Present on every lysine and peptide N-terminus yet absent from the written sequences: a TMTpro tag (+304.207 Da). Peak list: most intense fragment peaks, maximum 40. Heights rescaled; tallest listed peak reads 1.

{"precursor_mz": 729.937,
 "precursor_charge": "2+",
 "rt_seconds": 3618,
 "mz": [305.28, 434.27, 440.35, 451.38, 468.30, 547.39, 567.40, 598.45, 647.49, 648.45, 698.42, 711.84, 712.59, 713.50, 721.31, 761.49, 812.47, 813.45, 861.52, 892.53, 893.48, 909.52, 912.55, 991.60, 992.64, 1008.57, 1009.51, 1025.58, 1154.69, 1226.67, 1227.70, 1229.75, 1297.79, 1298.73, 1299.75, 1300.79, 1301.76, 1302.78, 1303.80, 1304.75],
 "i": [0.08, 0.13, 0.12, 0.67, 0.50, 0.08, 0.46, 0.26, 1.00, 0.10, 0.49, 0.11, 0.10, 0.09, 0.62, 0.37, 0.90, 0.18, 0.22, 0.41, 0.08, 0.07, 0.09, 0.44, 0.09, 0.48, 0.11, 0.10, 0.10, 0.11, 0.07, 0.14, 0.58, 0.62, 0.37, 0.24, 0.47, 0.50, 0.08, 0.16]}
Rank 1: YVMNPVK, 99%
Theoretical neutral mass: 1457.8562 Da; Intensity explained: 61%; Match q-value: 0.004; Taxon: Drosophila melanogaster; Measured neutral mass: 1457.859 Da
Interpreted peaks: 434.27 [y1-NH3] | 440.35 [a1] | 451.38 [y1] | 468.30 [b1] | 567.40 [b2] | 647.49 [y3] | 648.45 [y3 iso1] | 698.42 [b3] | 721.31 [parent-H2O++] | 761.49 [y4] | 812.47 [b4] | 813.45 [b4 iso1] | 892.53 [y5] | 893.48 [y5 iso1] | 909.52 [b5] | 991.60 [y6] | 992.64 [y6 iso1] | 1008.57 [b6] | 1009.51 [b6 iso1]

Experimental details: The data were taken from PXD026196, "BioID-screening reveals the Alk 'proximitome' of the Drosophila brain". Material from Drosophila melanogaster was analysed. Sample conditions: material: larval brain; extract: streptavidin pull-down of biotinylated proteins. The proteins underwent trypsin digestion. The peptide ions were fragmented by CID; the mass spectrometer was Orbitrap Fusion Lumos. Expect fragment mass errors of up to 0.5 m/z.